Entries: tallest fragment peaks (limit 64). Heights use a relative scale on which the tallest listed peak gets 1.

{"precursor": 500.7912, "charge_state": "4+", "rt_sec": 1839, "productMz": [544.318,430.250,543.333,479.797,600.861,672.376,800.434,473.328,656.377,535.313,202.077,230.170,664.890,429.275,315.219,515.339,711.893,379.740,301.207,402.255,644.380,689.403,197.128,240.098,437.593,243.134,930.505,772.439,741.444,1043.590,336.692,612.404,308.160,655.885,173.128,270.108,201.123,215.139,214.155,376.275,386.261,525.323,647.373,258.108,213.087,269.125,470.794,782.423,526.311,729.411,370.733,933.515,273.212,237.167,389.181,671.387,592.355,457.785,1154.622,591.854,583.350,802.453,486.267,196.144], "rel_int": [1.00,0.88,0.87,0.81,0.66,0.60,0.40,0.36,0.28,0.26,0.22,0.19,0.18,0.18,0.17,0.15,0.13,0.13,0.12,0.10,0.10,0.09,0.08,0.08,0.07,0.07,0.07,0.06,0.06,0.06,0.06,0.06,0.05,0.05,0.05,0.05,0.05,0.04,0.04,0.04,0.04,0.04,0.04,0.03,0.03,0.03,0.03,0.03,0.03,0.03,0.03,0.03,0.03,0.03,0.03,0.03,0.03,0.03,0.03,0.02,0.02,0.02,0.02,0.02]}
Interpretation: [+229.1629]-AELEQLETVERPK[+229.1629] (0.99)
Modifications: a TMT 6/10/11-plex tag on the N-terminus and a TMT 6/10/11-plex tag on K13 | Chemical formula: C82[13C]8H152N20[15N]2O28 | Precursor error: +0.1 ppm | Explained intensity: 87% | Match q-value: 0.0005 | Observed mass: 1999.136 Da | Stretches of unproven order: none
Peaks accounted for:
- 544.318: y7^2+
- 430.250: b2
- 543.333: b3
- 479.797: y6^2+
- 600.861: y8^2+
- 672.376: b4
- 800.434: b5
- 473.328: y2
- 656.377: y9-17^2+
- 535.313: y7-18^2+
- 230.170: cleaved tag
- 664.890: y9^2+
- 429.275: y5^2+
- 315.219: y3^2+
- 515.339: a3
- 379.740: y4^2+
- 301.207: b1
- 402.255: a2
- 644.380: a4
- 240.098: internal EQ-18
- 243.134: internal EL
- 772.439: a5
- 741.444: y4-17
- 612.404: y3-17
- 655.885: y9-18^2+
- 173.128: internal TV-28
- 201.123: internal TV
- 215.139: internal EL-28
- 376.275: y1
- 525.323: b3-18
- 258.108: internal EQ
- 470.794: y6-18^2+
- 782.423: b5-18
- 729.411: y10^2+
- 370.733: y4-18^2+
- 273.212: a1
- 237.167: y2^2+
- 592.355: y8-18^2+ M+1
- 591.854: y8-18^2+
- 486.267: internal TVER

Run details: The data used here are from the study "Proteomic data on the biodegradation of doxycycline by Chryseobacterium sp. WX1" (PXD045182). The specimen is from Chryseobacterium sp. P567. Conditions of this sample: strain: WX1; material: cells; time: 24 h; medium: doxycycline degradation medium. Proteolysis was carried out with trypsin. Fragmentation: HCD; instrument: Orbitrap Exploris 480.